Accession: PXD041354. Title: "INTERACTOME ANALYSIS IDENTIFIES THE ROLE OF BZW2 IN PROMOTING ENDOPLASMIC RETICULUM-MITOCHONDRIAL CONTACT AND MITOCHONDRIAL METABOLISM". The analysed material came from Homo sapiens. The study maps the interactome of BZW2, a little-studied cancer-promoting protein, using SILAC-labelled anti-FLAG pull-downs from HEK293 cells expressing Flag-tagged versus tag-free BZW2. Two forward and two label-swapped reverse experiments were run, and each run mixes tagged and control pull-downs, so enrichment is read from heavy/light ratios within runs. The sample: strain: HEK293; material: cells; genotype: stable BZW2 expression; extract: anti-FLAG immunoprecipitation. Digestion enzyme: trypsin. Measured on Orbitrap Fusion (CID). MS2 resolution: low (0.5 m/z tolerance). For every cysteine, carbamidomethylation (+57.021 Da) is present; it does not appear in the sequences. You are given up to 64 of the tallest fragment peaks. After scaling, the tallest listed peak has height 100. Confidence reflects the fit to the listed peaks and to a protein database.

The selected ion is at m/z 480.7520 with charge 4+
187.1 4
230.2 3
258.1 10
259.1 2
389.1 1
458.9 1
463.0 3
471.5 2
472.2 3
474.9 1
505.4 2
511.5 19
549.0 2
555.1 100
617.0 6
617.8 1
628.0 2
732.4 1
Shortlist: {"AWMAEK(+8)DANSVTSSLR(+10)K(+8)": 0.75}
Precursor neutral mass: 1918.979 Da
Annotated peaks:
y14+++ 511.5
y15+++ 555.1
y16+++ 617.0
b2 258.1
b3 389.1
a2 230.2